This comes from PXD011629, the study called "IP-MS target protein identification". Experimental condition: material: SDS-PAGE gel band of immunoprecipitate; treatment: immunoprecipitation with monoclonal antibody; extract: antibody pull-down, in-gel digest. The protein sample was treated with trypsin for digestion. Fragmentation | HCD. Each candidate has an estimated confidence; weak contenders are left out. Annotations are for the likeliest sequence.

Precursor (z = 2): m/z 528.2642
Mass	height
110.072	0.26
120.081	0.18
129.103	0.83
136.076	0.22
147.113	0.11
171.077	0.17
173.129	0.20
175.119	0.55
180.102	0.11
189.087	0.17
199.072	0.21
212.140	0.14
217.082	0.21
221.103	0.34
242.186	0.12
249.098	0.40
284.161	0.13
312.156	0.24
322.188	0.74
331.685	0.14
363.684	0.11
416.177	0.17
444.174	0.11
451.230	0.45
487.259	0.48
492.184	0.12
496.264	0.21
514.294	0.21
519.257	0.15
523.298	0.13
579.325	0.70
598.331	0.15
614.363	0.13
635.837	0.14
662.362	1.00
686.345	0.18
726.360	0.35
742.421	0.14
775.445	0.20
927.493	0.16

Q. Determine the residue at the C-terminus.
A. The residue is arginine (R).

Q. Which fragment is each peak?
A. y5-CH4SO at 662.362 | y2 at 322.188 | y4 at 579.325 | y1 at 175.119 | y3 at 451.230 | y5 at 726.360 | b3-H2O at 312.156 | b2 at 217.082 | precursor-CH4SO++ at 496.264 | b2-H2O at 199.072 | y6-CH4SO at 775.445 | imm F at 120.081 | a2 at 189.087 | precursor-H2O++ at 519.257 | y5-CH4SO++ at 331.685 | y5++ at 363.684

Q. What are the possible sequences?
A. ESIM(ox)KEFR
Confidence: secure
Could also be: none in contention

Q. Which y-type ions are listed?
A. y1, y2, y3, y4 and y5.